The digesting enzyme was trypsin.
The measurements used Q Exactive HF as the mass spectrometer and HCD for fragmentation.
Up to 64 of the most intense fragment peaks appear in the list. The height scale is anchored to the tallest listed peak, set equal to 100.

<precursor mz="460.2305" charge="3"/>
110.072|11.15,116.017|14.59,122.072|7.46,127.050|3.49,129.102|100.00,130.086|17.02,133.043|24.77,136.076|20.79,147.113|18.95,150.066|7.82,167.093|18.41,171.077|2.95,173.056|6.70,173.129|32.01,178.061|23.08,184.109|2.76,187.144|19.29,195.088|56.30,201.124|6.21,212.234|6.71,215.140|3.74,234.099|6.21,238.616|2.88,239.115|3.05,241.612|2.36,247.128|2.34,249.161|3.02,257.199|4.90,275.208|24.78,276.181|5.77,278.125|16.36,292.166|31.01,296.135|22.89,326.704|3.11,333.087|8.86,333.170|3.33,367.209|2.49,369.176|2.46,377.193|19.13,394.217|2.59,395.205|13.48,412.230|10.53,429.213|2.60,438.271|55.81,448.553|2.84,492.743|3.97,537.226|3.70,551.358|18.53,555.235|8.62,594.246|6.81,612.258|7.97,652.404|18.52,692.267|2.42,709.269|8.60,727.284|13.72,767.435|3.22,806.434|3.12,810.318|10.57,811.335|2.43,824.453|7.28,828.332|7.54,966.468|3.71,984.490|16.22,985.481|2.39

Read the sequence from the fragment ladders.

Precursor (3+) at m/z 460.2305: neutral mass 1377.670 Da.

From the C-terminus, the y series, with water plus one proton (19.018) as its origin:
y1 147.113: +128.095 = K
y2 275.208: +128.095 = K
y3 438.271: +163.063 = Y
y4 551.358: +113.087 = L/I
y5 652.404: +101.046 = T
y6 767.435: +115.031 = D
y7 824.453: +57.018 = G
y8 984.490: +160.037 = C(+57.02)
From the last y ion up to MH+: 394.19 = an open gap

Reading from the N-terminal end, the b series starts at a proton (1.007):
b2 195.088: +194.081 = a gap consistent with G + H
b3 296.135: +101.047 = T
b4 395.205: +99.070 = V
b5 555.235: +160.030 = C(+57.02)
b6 612.258: +57.023 = G
b7 727.284: +115.026 = D
b8 828.332: +101.048 = T

What the steps support is <gap 194.081>TVC[Carbamidomethyl]GDTLYKK; they leave the rest open. I and L are not distinguished.

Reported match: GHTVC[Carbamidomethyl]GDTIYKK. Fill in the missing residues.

The gap of 194.081 is GH, calculated 194.080.
Whole peptide: calculated 1377.671 Da, measured 1377.670.

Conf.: 99%
Peaks accounted for:
- 147.113: y1
- 275.208: y2
- 438.271: y3
- 551.358: y4
- 276.181: y4²⁺
- 652.404: y5
- 326.704: y5²⁺
- 767.435: y6
- 824.453: y7
- 984.490: y8
- 492.743: y8²⁺
- 195.088: b2
- 296.135: b3
- 395.205: b4
- 555.235: b5
- 278.125: b5²⁺
- 612.258: b6
- 727.284: b7
- 828.332: b8
- 129.102: y1-H2O
- 130.086: y1-NH3
- 257.199: y2-H2O
- 806.434: y7-H2O
- 966.468: y8-H2O
- 377.193: b4-H2O
- 537.226: b5-H2O
- 594.246: b6-H2O
- 709.269: b7-H2O
- 810.318: b8-H2O
- 167.093: a2
- 367.209: a4
- 173.056: internal-GD
- 173.129: internal-TV-CO
- 187.144: internal-TI-CO
- 201.124: internal-TV
- 215.140: internal-TI
- 239.115: internal-HT
- 292.166: internal-YK
- 333.087: internal-C[Carbamidomethyl]GD
- 110.072: Imm-H
- 133.043: Imm-C(cam)
- 136.076: Imm-Y